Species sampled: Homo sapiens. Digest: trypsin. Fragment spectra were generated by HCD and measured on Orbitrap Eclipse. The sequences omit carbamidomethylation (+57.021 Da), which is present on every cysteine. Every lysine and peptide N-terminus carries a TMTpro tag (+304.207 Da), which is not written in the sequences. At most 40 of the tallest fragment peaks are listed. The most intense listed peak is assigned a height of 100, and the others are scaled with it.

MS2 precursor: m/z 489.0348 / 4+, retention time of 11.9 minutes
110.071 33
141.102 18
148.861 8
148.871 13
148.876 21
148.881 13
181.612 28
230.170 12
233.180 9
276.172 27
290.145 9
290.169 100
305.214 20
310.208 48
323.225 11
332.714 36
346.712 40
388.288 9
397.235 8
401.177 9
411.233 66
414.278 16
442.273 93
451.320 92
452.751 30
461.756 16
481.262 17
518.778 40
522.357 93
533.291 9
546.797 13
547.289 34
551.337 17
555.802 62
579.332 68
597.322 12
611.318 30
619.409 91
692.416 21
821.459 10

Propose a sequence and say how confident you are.
HHIETGGGQLPAK
ID confidence: confident
Lower-ranked matches: none close

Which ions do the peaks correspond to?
[(110.071, "imm. H"), (290.169, "b2(2+)"), (305.214, "whole tag"), (310.208, "y3(2+)"), (346.712, "b3(2+)"), (411.233, "b4(2+)"), (414.278, "a1"), (442.273, "b1"), (451.320, "y1"), (452.751, "b5-H2O(2+)"), (461.756, "b5(2+)"), (481.262, "b6-H2O(2+)"), (518.778, "b7(2+)"), (522.357, "y2"), (547.289, "b8(2+)"), (551.337, "a2"), (579.332, "b2"), (611.318, "b9(2+)"), (619.409, "y3"), (692.416, "b3"), (821.459, "b4")]